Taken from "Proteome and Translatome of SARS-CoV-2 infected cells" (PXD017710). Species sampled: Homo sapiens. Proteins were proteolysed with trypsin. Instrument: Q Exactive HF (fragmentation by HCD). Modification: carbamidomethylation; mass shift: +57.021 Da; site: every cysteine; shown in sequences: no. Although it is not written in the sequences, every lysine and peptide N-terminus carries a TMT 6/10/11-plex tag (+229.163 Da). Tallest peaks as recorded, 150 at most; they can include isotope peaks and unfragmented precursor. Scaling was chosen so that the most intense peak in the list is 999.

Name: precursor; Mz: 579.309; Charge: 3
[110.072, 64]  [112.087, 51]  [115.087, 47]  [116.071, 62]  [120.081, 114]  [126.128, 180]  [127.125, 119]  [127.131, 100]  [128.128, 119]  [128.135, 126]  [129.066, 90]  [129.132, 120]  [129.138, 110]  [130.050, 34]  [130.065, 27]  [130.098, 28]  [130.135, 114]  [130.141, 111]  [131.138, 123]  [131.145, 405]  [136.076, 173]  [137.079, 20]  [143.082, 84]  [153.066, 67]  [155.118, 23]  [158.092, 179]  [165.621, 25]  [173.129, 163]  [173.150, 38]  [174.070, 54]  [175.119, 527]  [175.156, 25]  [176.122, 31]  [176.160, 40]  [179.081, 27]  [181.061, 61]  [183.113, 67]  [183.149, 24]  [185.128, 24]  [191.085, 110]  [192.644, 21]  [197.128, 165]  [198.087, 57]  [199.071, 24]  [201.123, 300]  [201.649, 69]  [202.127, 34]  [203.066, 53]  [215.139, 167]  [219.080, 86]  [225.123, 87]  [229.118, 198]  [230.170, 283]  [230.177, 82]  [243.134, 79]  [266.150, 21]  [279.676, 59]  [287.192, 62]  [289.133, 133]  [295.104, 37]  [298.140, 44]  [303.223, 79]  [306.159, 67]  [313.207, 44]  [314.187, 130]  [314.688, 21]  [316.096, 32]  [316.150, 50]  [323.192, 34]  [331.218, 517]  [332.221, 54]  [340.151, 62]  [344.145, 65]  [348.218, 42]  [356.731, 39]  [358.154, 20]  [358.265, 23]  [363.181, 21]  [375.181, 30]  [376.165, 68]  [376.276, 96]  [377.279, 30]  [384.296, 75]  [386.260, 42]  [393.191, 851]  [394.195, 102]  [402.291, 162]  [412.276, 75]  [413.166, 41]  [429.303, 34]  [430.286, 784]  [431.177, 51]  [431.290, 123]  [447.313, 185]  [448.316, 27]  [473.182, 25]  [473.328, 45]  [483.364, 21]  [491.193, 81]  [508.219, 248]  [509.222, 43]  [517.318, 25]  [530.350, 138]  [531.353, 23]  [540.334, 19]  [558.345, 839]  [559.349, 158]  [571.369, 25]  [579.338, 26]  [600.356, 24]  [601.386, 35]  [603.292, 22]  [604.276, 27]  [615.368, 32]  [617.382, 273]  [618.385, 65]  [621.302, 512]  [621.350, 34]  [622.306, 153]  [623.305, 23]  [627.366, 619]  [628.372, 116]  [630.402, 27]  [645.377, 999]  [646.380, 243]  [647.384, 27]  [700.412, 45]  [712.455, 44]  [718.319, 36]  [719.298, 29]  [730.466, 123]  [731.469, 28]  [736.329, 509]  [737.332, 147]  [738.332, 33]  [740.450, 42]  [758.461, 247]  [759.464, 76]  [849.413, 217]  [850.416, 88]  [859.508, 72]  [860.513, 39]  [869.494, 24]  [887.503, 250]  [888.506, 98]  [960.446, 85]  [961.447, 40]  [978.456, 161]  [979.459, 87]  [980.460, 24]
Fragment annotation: 112.09 -> immonium R-NH3, 126.13 -> reporter, 127.13 -> reporter, 127.13 -> reporter, 128.13 -> reporter, 128.14 -> reporter, 129.13 -> reporter, 129.14 -> reporter, 130.14 -> reporter, 130.14 -> reporter, 131.14 -> reporter, 131.15 -> reporter, 158.09 -> y1-NH3+, 173.13 -> internal SL-CO, 175.12 -> y1+, 176.12 -> y1+ isotope, 183.11 -> internal SL-H2O, 191.09 -> internal SM-CO, 201.12 -> internal SL, 202.13 -> internal SL isotope, 203.07 -> internal DS, 215.14 -> internal LE-CO, 219.08 -> internal SM, 225.12 -> internal LE-H2O, 229.12 -> internal ID, 230.17 -> intact tag, 243.13 -> internal LE, 289.13 -> y2-NH3+, 298.14 -> internal LDS-H2O, 303.22 -> a1+, 306.16 -> y2+, 316.15 -> internal LDS, 331.22 -> b1+, 332.22 -> b1+ isotope, 344.15 -> internal DLD, 375.18 -> y3-H2O+, 376.17 -> y3-NH3+, 393.19 -> y3+, 394.20 -> y3+ isotope, 402.29 -> a2+, 412.28 -> b2-H2O+, 430.29 -> b2+, 431.18 -> internal DLDS, 431.29 -> b2+ isotope, 491.19 -> y4-NH3+, 508.22 -> y4+, 509.22 -> y4+ isotope, 530.35 -> a3+, 531.35 -> a3+ isotope, 540.33 -> b3-H2O+, 558.35 -> b3+, 559.35 -> b3+ isotope, 603.29 -> y5-H2O+, 604.28 -> y5-NH3+, 617.38 -> a4+, 618.39 -> a4+ isotope, 621.30 -> y5+, 622.31 -> y5+ isotope, 623.31 -> y5+ 2nd isotope, 627.37 -> b4-H2O+, 628.37 -> b4-H2O+ isotope, 645.38 -> b4+, 646.38 -> b4+ isotope, 647.38 -> b4+ 2nd isotope, 718.32 -> y6-H2O+, 719.30 -> y6-NH3+, 730.47 -> a5+, 731.47 -> a5+ isotope, 736.33 -> y6+, 737.33 -> y6+ isotope, 738.33 -> y6+ 2nd isotope, 740.45 -> b5-H2O+, 758.46 -> b5+, 759.46 -> b5+ isotope, 849.41 -> y7+, 850.42 -> y7+ isotope, 859.51 -> a6+, 860.51 -> a6+ isotope, 869.49 -> b6-H2O+, 887.50 -> b6+, 888.51 -> b6+ isotope, 960.45 -> y8-H2O+, 961.45 -> y8-H2O+ isotope, 978.46 -> y8+, 979.46 -> y8+ isotope, 980.46 -> y8+ 2nd isotope
Proposed peptide: TVQSLEIDLDSMR
Match confidence: high, 99%
Other contenders: none found
Modified residues: only the fixed ones
Molecular formula: C70[13C]4H127N18[15N]O26S
Calculated mass: 1734.9025 Da
Matched intensity: 82%
Backbone bonds with an ion: 12 of 12
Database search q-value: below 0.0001